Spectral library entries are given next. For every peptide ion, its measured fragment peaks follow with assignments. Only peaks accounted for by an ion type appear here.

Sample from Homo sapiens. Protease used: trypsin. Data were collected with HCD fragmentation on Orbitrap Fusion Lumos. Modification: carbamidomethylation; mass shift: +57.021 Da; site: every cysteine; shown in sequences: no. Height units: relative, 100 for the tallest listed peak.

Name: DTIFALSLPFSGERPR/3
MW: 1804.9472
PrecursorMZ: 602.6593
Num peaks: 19
175.119 22 y1
183.113 13 int LS-H2O
189.087 9 a2
201.123 23 int LS
217.082 19 b2
233.165 14 int IF-CO
261.160 15 int IF
312.155 28 b3-H2O
473.251 21 y8(2+)
529.796 9 y9(2+)
573.310 28 y10(2+)
596.659 14 p-H2O(3+)
596.987 24 p-NH3(3+)
629.852 39 y11(2+)
665.369 82 y12(2+)
738.904 100 y13(2+)
795.442 22 y14(2+)
928.459 15 y8-NH3
945.496 15 y8
Certainty: almost certain

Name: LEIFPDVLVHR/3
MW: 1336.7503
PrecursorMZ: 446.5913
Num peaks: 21
120.081 73 F immonium
158.092 6 y1-NH3
175.119 38 y1
185.093 8 int PD-CO
213.087 33 int PD
215.139 98 a2
233.165 39 int IF-CO
243.135 84 b2
261.160 14 int IF
312.180 14 y2
356.218 10 b3
360.156 8 int FPD
411.247 41 y3
418.244 82 y7(2+)
491.777 12 y8(2+)
492.280 13 y8(2+) 13C
524.330 45 y4
623.401 39 y5
738.426 42 y6
835.479 100 y7
982.546 8 y8
Certainty: almost certain

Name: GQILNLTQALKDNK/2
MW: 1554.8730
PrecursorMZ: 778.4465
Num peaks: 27
147.113 17 y1
169.061 19 b2-NH3
186.088 100 b2
200.140 6 int LN-CO
228.135 13 int LN
261.157 23 y2
299.173 54 b3
341.220 9 int ILN
376.185 15 y3
412.259 7 b4
504.281 19 y4
509.277 7 b5-NH3
617.367 10 y5
629.364 9 y11(2+)
639.388 6 b6
688.404 16 y6
799.436 7 y7-NH3
816.462 9 y7
900.486 6 y8-NH3
917.514 44 y8
1030.596 21 y9
1127.605 15 y10-NH3
1144.642 55 y10
1240.684 10 y11-NH3
1257.728 34 y11
1295.732 7 b12
1370.807 10 y12
Certainty: almost certain

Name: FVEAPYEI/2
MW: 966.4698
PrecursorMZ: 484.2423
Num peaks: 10
102.055 29 E immonium
120.081 100 F immonium
132.102 47 y1
136.076 49 Y immonium
219.149 32 a2
243.134 31 y2-H2O
247.144 22 b2
376.186 17 b3
447.225 23 b4
544.277 13 b5
Certainty: highly likely